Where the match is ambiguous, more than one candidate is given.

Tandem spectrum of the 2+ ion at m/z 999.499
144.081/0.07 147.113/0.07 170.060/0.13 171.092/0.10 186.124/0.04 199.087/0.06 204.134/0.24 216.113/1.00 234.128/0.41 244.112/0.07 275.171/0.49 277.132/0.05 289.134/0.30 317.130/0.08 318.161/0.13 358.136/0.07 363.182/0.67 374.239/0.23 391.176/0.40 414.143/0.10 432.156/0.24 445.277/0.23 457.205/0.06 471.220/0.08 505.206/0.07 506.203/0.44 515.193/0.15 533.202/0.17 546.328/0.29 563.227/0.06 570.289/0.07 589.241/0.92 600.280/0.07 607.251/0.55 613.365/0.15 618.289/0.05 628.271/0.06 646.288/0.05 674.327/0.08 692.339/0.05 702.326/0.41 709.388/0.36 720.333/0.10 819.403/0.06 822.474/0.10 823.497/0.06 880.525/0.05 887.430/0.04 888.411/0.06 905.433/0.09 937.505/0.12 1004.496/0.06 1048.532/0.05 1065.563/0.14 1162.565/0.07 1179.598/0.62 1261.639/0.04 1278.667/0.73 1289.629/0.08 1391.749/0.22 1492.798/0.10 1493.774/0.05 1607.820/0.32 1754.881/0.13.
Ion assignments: 216.11 [a1] | 589.24 [b4-H2O] | 1278.67 [y12] | 363.18 [a2] | 1179.60 [y11] | 607.25 [b4] | 275.17 [y3] | 506.20 [b3] | 702.33 [b5-H2O] | 391.18 [b2] | 709.39 [y7] | 1607.82 [y15] | 546.33 [y6] | 204.13 [y2] | 374.24 [y4] | 445.28 [y5] | 1391.75 [y13] | 1065.56 [y10] | 1754.88 [y16] | 937.51 [y9] | 822.47 [y8] | 720.33 [b5] | 1492.80 [y14] | 471.22 [internal NQDI] | 358.14 [internal NQD] | 1162.57 [y11-NH3] | 147.11 [y1] | 819.40 [b6] | 457.21 [internal VNQD] | 1048.53 [y10-NH3] | 692.34 [a5] | 186.12 [y2-H2O] | 1261.64 [y12-NH3]
Best candidate: [Carbamidomethyl]-WFDTIVNQDIYTAVAGK (0.90)
Mods: carbamidomethylation on the N-terminus | Chemical formula: C92H136N22O28 | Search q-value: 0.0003 | From protein: Elongation factor 1-gamma (BJF96_g5925, A0A2J8CL00) | Organism: Verticillium dahliae | Neutral mass: 1996.983 Da

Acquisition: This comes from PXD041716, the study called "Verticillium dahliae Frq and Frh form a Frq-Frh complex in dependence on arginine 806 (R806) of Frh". Sample from Verticillium dahliae JR2. Recorded for this sample: strain: JR2; material: mycelium; medium: simulated xylem medium; time: 2 days; extract: GFP pull-down eluate. Proteins were cut into peptides with trypsin. Mass spectrometer: Q Exactive HF. Multiply charged fragments may be listed at their singly charged m/z, since the data were charge-deconvoluted.